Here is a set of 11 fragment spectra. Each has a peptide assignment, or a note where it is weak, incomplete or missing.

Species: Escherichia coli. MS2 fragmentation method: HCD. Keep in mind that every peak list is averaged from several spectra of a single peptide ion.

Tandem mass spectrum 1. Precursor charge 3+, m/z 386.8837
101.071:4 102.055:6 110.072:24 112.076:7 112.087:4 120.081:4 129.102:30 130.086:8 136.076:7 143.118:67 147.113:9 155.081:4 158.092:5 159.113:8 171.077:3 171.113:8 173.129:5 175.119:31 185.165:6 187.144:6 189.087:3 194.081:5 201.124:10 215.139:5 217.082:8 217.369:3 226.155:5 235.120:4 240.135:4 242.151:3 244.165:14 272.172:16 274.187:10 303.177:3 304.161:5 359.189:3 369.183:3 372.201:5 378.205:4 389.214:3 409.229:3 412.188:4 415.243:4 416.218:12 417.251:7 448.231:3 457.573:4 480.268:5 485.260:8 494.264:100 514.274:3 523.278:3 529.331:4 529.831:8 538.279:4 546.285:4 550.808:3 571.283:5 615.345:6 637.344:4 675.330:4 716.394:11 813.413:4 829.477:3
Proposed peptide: ITDLTDQKPK (confidence 90%)
Modified residues: none
Share of listed intensity explained: 20%
Ion assignments:
101.071 → imm Q
129.102 → y1-18
130.086 → y1-17
147.113 → y1
187.144 → a2
215.139 → b2
226.155 → y2-18
242.151 → y4-17^2
244.165 → y2
415.243 → y7^2
514.274 → y9-18^2
523.278 → y9^2
615.345 → y5
716.394 → y6
829.477 → y7

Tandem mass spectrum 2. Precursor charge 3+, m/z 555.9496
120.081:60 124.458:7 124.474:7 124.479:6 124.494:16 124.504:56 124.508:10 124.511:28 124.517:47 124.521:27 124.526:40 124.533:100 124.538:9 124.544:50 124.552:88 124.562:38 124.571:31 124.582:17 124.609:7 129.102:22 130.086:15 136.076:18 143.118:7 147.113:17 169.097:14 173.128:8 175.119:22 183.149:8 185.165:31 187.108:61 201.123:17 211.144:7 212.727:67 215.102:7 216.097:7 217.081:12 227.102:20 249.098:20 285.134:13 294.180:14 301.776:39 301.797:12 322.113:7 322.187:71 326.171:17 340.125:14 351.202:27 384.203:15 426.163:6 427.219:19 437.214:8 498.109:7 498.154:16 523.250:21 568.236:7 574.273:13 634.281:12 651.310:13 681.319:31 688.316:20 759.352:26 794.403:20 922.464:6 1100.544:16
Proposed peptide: ISDHLDLLANHDFR (confidence 99%)
Modified residues: none
Share of listed intensity explained: 22%
Species: Escherichia coli
Ion assignments:
120.081 → imm F
173.128 → a2
175.119 → y1
201.123 → b2
322.113 → internal-SDH-18
322.187 → y2
340.125 → internal-SDH
437.214 → y3
574.273 → y4
681.319 → b6
688.316 → y5
759.352 → y6
794.403 → b7
1100.544 → y9

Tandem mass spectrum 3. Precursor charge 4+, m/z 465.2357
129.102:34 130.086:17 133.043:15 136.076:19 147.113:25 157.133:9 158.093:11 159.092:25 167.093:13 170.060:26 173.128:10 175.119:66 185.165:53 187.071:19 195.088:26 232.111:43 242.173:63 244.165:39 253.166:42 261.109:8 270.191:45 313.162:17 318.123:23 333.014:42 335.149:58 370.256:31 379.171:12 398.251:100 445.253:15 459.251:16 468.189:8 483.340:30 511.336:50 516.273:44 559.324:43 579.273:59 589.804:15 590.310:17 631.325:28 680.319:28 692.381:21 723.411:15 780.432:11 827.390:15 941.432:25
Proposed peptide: IRQLPDGHNFTLMC(cam)R (confidence 99%)
Modified residues: carbamidomethylation on C14
Share of listed intensity explained: 60%
Species: Escherichia coli
Ion assignments:
133.043 → imm C(cam)
158.093 → y1-17
167.093 → internal-GH-28
175.119 → y1
195.088 → internal-GH
253.166 → b2-17
270.191 → b2
318.123 → y2-17
335.149 → y2
370.256 → a3
379.171 → y9^3
398.251 → b3
459.251 → b8^2
483.340 → a4
511.336 → b4
516.273 → b9^2
579.273 → y4
589.804 → b10^2
590.310 → b10^2 iso1
631.325 → b11-18^2
680.319 → y5
723.411 → b6
780.432 → b7
827.390 → y6
941.432 → y7

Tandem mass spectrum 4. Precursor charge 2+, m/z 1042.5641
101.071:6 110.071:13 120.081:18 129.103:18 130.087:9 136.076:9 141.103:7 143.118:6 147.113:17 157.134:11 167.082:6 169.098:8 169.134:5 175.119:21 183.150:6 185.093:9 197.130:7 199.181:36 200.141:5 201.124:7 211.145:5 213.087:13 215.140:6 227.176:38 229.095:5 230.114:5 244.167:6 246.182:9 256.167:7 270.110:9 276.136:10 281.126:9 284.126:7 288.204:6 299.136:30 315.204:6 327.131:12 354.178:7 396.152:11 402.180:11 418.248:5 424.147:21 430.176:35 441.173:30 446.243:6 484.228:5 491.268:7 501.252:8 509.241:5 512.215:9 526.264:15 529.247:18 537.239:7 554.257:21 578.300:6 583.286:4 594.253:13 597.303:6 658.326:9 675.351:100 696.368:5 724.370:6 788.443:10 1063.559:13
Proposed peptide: ILAPDGGNIGIGFAIPSNMVK (confidence 90%)
Modified residues: none
Share of listed intensity explained: 59%
Species: Escherichia coli
Ion assignments:
120.081 → imm F
129.103 → y1-18
130.087 → y1-17
147.113 → y1
199.181 → a2
227.176 → b2
229.095 → internal-GGN
246.182 → y2
270.110 → internal-PDG
276.136 → internal-GFA
281.126 → internal-PSN-18
284.126 → internal-APD
299.136 → internal-PSN
327.131 → internal-PDGG
430.176 → internal-PSNM
441.173 → internal-PDGGN
491.268 → y4
529.247 → internal-PSNMV
554.257 → internal-PDGGNI
578.300 → y5
658.326 → y6-17
675.351 → y6
788.443 → y7
1063.559 → y10

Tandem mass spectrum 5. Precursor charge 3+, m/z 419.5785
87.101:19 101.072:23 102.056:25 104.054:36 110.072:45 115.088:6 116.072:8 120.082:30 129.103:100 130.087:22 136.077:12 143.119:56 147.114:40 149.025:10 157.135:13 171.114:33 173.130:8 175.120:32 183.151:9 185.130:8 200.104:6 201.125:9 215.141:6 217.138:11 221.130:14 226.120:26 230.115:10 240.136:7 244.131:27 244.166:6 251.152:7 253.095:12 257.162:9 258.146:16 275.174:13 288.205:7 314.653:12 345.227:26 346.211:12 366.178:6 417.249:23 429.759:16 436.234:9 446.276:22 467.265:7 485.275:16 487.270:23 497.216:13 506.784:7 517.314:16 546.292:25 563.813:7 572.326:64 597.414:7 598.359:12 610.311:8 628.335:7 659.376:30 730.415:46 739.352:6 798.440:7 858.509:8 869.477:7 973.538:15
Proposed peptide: IGIDKAIEAAQK (confidence 99%)
Modified residues: none
Share of listed intensity explained: 52%
Species: Escherichia coli
Ion assignments:
101.072 → imm Q
102.056 → imm E
129.103 → y1-18
130.087 → y1-17
143.119 → a2
147.114 → y1
171.114 → b2
257.162 → y2-18
258.146 → y2-17
275.174 → y2
346.211 → y3
417.249 → y4
429.759 → y8^2
487.270 → y9^2
546.292 → y5
563.813 → y11-17^2
572.326 → y11^2
598.359 → b6
659.376 → y6
730.415 → y7
858.509 → y8
973.538 → y9

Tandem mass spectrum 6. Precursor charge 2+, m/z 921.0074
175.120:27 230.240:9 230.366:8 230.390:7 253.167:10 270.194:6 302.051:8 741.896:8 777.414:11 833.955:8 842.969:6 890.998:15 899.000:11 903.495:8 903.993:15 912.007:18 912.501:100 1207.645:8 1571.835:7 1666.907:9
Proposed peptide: IRLNHSATHLMHAALR (confidence 90%)
Modified residues: none
Share of listed intensity explained: 71%
Species: Escherichia coli
Ion assignments:
175.120 → y1
253.167 → b2-17
270.194 → b2
741.896 → b13^2
777.414 → b14^2
833.955 → b15^2
912.007 → precursor-18^2
912.501 → precursor-17^2
1207.645 → y11
1571.835 → y14
1666.907 → b15

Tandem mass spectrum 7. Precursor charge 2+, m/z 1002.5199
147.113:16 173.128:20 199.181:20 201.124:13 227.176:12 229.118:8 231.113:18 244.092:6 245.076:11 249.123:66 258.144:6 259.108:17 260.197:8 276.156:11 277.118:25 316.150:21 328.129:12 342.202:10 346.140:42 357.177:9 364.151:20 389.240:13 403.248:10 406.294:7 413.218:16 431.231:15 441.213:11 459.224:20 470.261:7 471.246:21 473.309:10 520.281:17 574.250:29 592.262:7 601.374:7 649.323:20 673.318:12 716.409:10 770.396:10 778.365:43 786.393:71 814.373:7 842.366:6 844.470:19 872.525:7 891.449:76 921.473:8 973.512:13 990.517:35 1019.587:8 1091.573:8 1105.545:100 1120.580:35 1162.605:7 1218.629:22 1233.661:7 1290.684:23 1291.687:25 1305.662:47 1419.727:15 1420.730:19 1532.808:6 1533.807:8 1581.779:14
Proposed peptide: IIN(deam)ELEGIFEGAGWN(deam)VIK (confidence 90%)
Modified residues: deamidation on N3 and deamidation on N15
Share of listed intensity explained: 12%
Species: Escherichia coli
Ion assignments:
147.113 → y1
199.181 → a2
227.176 → b2
260.197 → y2
342.202 → b3
471.246 → b4
770.396 → b7
1291.687 → y12
1420.730 → y13
1533.807 → y14

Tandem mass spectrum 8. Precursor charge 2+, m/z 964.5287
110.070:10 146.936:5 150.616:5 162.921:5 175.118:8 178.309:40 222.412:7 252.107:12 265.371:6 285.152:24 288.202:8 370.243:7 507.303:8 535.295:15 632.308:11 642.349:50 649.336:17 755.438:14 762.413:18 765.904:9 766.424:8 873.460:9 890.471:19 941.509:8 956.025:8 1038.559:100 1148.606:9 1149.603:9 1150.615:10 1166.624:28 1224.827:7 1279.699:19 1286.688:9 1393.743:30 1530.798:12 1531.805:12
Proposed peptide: IGNIHNLQPWLPQELR (confidence 99%)
Modified residues: none
Share of listed intensity explained: 83%
Species: Escherichia coli
Ion assignments:
110.070 → imm H
175.118 → y1
252.107 → internal-HN
285.152 → b3
288.202 → y2
507.303 → a5
535.295 → b5
632.308 → b6-17
642.349 → y5
649.336 → b6
755.438 → y6
762.413 → b7
765.904 → y12^2
873.460 → b8-17
890.471 → b8
941.509 → y7
1038.559 → y8
1148.606 → y9-18
1149.603 → y9-17
1150.615 → y9-17 iso1
1166.624 → y9
1279.699 → y10
1286.688 → b11
1393.743 → y11
1530.798 → y12
1531.805 → y12 iso1

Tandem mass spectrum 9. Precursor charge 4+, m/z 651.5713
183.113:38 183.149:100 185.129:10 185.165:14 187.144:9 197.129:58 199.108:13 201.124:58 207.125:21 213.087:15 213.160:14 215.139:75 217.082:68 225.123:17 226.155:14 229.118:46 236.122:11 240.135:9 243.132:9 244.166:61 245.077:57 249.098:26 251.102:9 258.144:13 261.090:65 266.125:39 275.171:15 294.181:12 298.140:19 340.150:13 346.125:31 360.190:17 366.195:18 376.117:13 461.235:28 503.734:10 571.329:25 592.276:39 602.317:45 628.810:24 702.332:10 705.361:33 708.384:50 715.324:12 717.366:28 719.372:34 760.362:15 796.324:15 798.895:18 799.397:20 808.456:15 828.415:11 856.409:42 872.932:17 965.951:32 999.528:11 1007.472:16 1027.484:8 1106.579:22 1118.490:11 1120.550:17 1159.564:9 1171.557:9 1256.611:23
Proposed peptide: IDPIPHPYGEDLPC(cam)ADNKPVMPK (confidence 90%)
Modified residues: carbamidomethylation on C14
Share of listed intensity explained: 19%
Ion assignments:
201.124 → a2
226.155 → y2-18
229.118 → b2
244.166 → y2
571.329 → y5
628.810 → y11^2
965.951 → y17^2
999.528 → y9
1159.564 → y10
1171.557 → b21-18^2
1256.611 → y11

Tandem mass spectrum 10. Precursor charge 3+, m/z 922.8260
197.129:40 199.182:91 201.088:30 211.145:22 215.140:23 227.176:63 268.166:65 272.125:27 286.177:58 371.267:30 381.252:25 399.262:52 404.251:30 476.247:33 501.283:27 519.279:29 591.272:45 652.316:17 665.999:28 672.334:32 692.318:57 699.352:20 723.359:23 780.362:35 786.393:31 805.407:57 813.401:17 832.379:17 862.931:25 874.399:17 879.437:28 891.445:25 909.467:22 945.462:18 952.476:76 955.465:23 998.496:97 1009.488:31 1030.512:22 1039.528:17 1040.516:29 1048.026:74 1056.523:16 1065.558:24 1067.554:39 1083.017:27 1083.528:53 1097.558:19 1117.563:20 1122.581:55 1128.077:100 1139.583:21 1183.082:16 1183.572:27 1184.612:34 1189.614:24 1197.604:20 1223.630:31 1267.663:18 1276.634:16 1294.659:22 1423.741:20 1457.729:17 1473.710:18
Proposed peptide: ITAILPVTEFEEGVKVFMATAN(deam)GTVK (confidence 90%)
Modified residues: deamidation on N22
Share of listed intensity explained: 26%
Species: Escherichia coli
Ion assignments:
197.129 → b2-18
215.140 → b2
268.166 → b3-18
286.177 → b3
371.267 → a4
381.252 → b4-18
399.262 → b4
404.251 → y4
519.279 → y5
1040.516 → y10
1128.077 → y21^2
1139.583 → y11
1184.612 → y22^2
1267.663 → y12

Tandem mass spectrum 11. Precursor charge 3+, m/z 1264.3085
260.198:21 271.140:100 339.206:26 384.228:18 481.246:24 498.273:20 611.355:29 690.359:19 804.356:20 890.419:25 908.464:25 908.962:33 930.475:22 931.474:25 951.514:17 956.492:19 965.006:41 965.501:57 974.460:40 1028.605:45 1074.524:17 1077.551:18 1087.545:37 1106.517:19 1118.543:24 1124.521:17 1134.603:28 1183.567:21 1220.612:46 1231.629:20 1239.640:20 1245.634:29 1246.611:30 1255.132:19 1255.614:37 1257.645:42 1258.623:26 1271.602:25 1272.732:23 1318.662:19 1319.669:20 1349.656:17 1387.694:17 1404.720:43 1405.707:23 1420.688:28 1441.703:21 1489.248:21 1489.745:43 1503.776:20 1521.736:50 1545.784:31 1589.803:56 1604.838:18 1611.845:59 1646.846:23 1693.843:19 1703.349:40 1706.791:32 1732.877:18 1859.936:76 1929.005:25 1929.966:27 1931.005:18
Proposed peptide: IHNGDMQQTVFGILGIN(deam)EEEQREKFGFLLDALK (confidence 60%) or anything else (confidence 40%)
Ion assignments:
260.198 → y2
1106.517 → b10-18
1124.521 → b10
1258.623 → precursor-17^3
1271.602 → b11
1441.703 → b13
1611.845 → b15